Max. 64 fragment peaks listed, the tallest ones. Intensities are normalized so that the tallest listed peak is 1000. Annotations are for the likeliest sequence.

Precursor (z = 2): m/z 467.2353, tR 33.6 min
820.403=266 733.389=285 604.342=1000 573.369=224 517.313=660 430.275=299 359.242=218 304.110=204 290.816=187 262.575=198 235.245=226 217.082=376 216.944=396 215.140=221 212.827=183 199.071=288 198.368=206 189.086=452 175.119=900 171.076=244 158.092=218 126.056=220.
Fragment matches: y1 +R at 175.119, y3 +LA at 359.242, y4 +A at 430.275, y5 +S at 517.313, y6 +S at 604.342, y7 +E at 733.389, y8 +S at 820.403, y1-NH3 at 158.092, SE-CO internal at 189.086, SE-H2O internal at 199.071, SE internal at 217.082
Putative peptide: (+42.01)-ASESSALAR
P(correct): 0.99
Modified residues: acetylation on the N-terminus; Chemical formula: C37H64N12O16; Matched intensity: 66%; From protein: AMP-dependent synthetase/ligase domain-containing protein (KXV57_000613, A0A9P8NBX8); Species: Aspergillus fumigatus; Precursor neutral mass: 932.456 Da

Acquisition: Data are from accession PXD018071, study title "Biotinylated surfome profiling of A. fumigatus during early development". The sample under study is from Aspergillus fumigatus CEA10. Experimental condition: strain: CEA10; extract: SDS buffer extract. The proteins were cleaved with trypsin. Mass spectrometer used: Q Exactive HF.